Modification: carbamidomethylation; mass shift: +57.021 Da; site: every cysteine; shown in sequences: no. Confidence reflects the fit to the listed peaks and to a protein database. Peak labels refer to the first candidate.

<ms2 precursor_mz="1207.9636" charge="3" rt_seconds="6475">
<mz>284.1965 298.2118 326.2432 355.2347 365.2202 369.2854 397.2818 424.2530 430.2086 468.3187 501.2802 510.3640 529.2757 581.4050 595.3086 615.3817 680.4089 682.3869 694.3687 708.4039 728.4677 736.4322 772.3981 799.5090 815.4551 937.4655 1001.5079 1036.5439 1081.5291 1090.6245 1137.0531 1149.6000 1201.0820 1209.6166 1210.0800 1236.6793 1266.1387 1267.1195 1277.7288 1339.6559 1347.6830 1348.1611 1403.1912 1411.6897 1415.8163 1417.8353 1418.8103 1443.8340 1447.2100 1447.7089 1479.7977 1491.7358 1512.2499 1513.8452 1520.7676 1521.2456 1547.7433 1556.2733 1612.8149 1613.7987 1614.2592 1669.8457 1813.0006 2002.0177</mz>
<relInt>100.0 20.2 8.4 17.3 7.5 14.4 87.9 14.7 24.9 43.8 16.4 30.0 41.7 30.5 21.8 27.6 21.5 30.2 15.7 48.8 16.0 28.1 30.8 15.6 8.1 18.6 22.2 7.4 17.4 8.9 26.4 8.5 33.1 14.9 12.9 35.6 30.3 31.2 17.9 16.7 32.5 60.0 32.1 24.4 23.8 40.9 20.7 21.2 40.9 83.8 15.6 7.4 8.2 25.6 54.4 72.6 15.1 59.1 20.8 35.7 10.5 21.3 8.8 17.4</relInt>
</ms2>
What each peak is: 365.2202 [y3 +FAK] | 595.3086 [y5 +TE] | 694.3687 [y6 +V] | 937.4655 [y8 +NE] | 1036.5439 [y9 +V] | 1149.6000 [y10 +L] | 1277.7288 [y11 +K] | 1513.8452 [y13 +HV] | 2002.0177 [y17] | 1001.5079 [y17^2] | 1081.5291 [y18^2 +C] | 1266.1387 [y21^2 +LQQ] | 1347.6830 [y22^2 +Y] | 1411.6897 [y23^2 +Q] | 1447.2100 [y24^2 +A] | 1520.7676 [y25^2 +F] | 1556.2733 [y26^2 +A] | 1612.8149 [y27^2 +I] | 284.1965 [b3 +ALV] | 397.2818 [b4 +L] | 510.3640 [b5 +I] | 581.4050 [b6 +A] | 728.4677 [b7 +F] | 799.5090 [b8 +A] | 1090.6245 [b10 +QY] | 1137.0531 [y19-17^2] | 1201.0820 [y20-17^2] | 1403.1912 [y23-17^2] | 1512.2499 [y25-17^2] | 1547.7433 [y26-17^2] | 369.2854 [a4] | 298.2118 [internal LIA] | 326.2432 [internal LVL] | 1447.7089 [y24^2 13C]
Best match: ALVLIAFAQYLQQCPFEDHVKLVNEVTEFAK with an M+1 precursor
How sure: 0.90
Could also be: none found
Chemical formula: C168H258N40O47S; Share of listed intensity explained: 55%; Cleavages seen: 18 of 30; From protein: Albumin (ALB, P02768); Location: 45-75; Neutral mass: 3620.869 Da (M+1 peak)

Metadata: Sample: Homo sapiens. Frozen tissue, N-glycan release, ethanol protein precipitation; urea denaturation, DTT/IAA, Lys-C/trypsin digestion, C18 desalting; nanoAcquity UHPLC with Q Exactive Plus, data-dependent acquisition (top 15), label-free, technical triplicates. Sample details: material: lung tissue; clinical group: lung adenocarcinoma tumor; method: nanoLC-MS/MS, Q Exactive Plus, data-dependent, label-free. Protein digestion was performed with trypsin. Fragmentation technique: HCD.